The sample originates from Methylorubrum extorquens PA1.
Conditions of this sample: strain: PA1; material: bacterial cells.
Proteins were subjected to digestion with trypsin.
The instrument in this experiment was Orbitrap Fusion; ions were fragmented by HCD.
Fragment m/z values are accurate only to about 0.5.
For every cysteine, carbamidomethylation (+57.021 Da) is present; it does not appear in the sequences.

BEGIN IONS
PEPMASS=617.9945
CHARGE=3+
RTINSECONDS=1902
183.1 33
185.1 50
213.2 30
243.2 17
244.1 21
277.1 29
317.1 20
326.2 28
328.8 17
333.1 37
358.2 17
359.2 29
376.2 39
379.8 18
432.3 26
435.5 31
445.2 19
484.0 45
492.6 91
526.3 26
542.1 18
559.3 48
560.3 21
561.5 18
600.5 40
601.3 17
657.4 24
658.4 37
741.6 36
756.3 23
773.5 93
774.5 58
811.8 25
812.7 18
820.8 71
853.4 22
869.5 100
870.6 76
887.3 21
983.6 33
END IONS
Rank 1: IVNREEQPLDVNQAAR
Est. probability: 0.99
PTMs: none
Formula: C77H130N26O27
Theoretical neutral mass: 1850.9599 Da
Precursor error: +1.0 ppm
Intensity explained: 52%
Bonds covered: 7 of 15
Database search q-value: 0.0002
Order not shown by the fragments: I1-V2, N3-E6, N12-R16
Fragment ions:
b7 869.5
y7 773.5
y9^2 492.6
y14^2 820.8
y7 13C 774.5
a2 185.1
y5 559.3
b8^2 484.0
y6 658.4
b6 741.6
y9 983.6
b7^2 435.5
b2 213.2
y5 13C 560.3